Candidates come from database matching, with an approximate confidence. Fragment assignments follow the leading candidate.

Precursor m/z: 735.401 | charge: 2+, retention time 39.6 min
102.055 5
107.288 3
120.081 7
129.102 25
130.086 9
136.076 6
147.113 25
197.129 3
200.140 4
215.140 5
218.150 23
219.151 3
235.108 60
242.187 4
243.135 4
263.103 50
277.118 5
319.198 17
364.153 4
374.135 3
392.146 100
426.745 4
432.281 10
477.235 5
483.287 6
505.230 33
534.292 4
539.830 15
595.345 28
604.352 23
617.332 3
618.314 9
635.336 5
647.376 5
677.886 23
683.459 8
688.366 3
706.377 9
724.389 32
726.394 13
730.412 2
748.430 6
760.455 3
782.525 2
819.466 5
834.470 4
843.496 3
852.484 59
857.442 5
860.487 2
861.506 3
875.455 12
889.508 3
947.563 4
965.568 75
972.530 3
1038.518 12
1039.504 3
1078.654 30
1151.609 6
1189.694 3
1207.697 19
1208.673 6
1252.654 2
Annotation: [(102.055, "immonium E"), (120.081, "immonium F"), (129.102, "y1-H2O"), (130.086, "y1-NH3"), (136.076, "immonium Y"), (147.113, "y1"), (197.129, "int. LT-H2O"), (200.140, "y2-H2O"), (215.140, "int. LT"), (218.150, "y2"), (219.151, "y2 isotope"), (235.108, "a2"), (242.187, "int. LK"), (243.135, "int. EI"), (263.103, "b2"), (277.118, "int. FE"), (319.198, "y3"), (364.153, "a3"), (374.135, "b3-H2O"), (392.146, "b3"), (426.745, "y7 2+"), (432.281, "y4"), (477.235, "a4"), (483.287, "y8 2+"), (505.230, "b4"), (534.292, "int. LKEY"), (539.830, "y9 2+"), (595.345, "y5"), (604.352, "y10 2+"), (618.314, "b5"), (677.886, "y11 2+"), (706.377, "y6-H2O"), (724.389, "y6"), (726.394, "p-H2O 2+"), (834.470, "y7-H2O"), (852.484, "y7"), (857.442, "b7-H2O"), (875.455, "b7"), (947.563, "y8-H2O"), (965.568, "y8"), (1038.518, "b8"), (1078.654, "y9"), (1151.609, "b9"), (1189.694, "y10-H2O"), (1207.697, "y10"), (1252.654, "b10")]
Best match: DFEILKEYLTAK
Reliability: 99%
Could also be: nothing close
Chemical formula: C69H108N14O21
Theoretical neutral mass: 1468.7813 Da
Share of listed intensity explained: 92%
Bonds covered: 11 of 11
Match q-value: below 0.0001
Species: Methanococcus maripaludis

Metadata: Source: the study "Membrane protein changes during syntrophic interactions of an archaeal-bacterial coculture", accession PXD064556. The study's record names Nitratidesulfovibrio vulgaris str. Hildenborough and Methanococcus maripaludis S2. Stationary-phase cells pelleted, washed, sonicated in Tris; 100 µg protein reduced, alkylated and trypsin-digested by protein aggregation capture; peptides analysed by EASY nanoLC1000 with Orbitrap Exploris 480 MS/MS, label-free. The sample: treatment: monoculture; material: whole cells; medium: CCMA medium, anaerobic, 37 °C; time: stationary phase. Proteins were proteolysed with trypsin. Fragment spectra were generated by HCD and measured on Orbitrap Exploris 480.